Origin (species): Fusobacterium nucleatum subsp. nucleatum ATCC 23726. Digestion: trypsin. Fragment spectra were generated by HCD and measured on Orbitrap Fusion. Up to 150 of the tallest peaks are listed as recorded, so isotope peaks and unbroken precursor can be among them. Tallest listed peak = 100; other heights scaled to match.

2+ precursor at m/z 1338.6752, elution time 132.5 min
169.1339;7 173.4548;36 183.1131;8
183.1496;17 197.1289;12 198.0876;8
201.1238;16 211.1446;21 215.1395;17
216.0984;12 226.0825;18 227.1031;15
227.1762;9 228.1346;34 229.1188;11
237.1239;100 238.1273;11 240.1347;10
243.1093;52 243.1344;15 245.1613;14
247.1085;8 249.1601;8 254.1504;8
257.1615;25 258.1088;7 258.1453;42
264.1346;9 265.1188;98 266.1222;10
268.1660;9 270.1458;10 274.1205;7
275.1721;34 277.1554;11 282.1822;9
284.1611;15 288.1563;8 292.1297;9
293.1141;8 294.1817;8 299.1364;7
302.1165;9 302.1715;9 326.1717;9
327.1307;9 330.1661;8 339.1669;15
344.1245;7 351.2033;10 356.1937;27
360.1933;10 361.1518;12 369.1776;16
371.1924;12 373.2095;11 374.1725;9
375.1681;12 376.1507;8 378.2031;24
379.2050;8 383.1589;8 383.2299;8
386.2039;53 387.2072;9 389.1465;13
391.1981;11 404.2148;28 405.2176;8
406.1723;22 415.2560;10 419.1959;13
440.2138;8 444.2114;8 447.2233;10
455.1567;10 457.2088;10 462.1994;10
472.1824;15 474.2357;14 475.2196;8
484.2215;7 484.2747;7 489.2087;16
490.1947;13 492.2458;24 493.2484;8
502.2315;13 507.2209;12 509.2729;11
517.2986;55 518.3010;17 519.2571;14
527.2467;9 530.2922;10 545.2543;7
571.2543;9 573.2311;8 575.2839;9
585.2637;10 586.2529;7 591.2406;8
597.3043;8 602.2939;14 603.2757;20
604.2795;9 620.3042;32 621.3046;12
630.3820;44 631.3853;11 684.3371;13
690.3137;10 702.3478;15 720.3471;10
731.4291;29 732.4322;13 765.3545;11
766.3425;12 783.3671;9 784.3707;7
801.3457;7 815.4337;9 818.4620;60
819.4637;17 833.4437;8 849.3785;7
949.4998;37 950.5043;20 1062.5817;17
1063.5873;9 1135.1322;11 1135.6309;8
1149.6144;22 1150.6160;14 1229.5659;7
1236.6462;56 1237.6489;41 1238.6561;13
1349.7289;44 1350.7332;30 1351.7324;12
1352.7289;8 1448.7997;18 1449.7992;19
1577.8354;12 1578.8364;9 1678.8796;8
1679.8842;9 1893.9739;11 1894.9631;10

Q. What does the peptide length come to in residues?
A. The peptide has 23 residues.

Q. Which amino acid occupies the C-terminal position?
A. The residue is lysine (K).

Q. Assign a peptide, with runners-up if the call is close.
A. TYLNQYTNTEVISSLMSTLLEQK (very strong, 99%)

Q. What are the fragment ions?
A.
183.1131,internal-IS-H2O
197.1289,internal-TL-H2O
198.0876,internal-TN-H2O
201.1238,internal-IS
215.1395,internal-TL
216.0984,internal-TN
227.1762,internal-LL
228.1346,internal-LN
229.1188,internal-EV
237.1239,a2
238.1273,a2 13C
243.1093,internal-NQ
243.1344,internal-LE
247.1085,b2-H2O
249.1601,internal-YL-CO
257.1615,y2-H2O
258.1088,internal-EQ
258.1453,y2-NH3
264.1346,internal-QY-CO
265.1188,b2
266.1222,b2 13C
270.1458,internal-ISS-H2O
275.1721,y2
277.1554,internal-YL
284.1611,internal-STL-H2O
288.1563,internal-ISS
292.1297,internal-QY
302.1715,internal-STL
330.1661,internal-TEV
356.1937,internal-LNQ
360.1933,b3-H2O
371.1924,internal-LEQ
378.2031,b3
379.2050,b3 13C
386.2039,y3-H2O
387.2072,y3-H2O 13C
391.1981,internal-YLN
404.2148,y3
405.2176,y3 13C
406.1723,internal-NQY
415.2560,internal-STLL
419.1959,internal-SSLM
444.2114,internal-NTEV
474.2357,b4-H2O
475.2196,b4-NH3
484.2747,internal-LLEQ
492.2458,b4
493.2484,b4 13C
507.2209,internal-NQYT
517.2986,y4
518.3010,y4 13C
519.2571,internal-YLNQ
602.2939,b5-H2O
603.2757,b5-NH3
604.2795,b5-NH3 13C
620.3042,b5
621.3046,b5 13C
630.3820,y5
631.3853,y5 13C
731.4291,y6
732.4322,y6 13C
765.3545,b6-H2O
766.3425,b6-NH3
783.3671,b6
784.3707,b6 13C
818.4620,y7
819.4637,y7 13C
949.4998,y8
950.5043,y8 13C
1062.5817,y9
1063.5873,y9 13C
1149.6144,y10
1150.6160,y10 13C
1236.6462,y11
1237.6489,y11 13C
1238.6561,y11 13C2
1349.7289,y12
1350.7332,y12 13C
1351.7324,y12 13C2
1352.7289,y12 13C3
1448.7997,y13
1449.7992,y13 13C
1577.8354,y14
1578.8364,y14 13C
1678.8796,y15
1679.8842,y15 13C
1893.9739,y17
1894.9631,y17 13C

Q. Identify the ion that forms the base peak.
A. mz=237.1239; ion=a2; description=the first 2 residues (TY), charge 1+, minus CO

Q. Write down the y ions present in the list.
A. y2, y3, y4, y5, y6, y7, y8, y9, y10, y11, y12, y13, y14, y15 and y17.

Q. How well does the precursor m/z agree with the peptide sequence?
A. Calculated m/z: 1338.6755; error: -0.2 ppm.

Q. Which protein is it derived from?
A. Tetratricopeptide repeat protein (HMPREF0397_1026, D5RCU1), residues 466 to 488.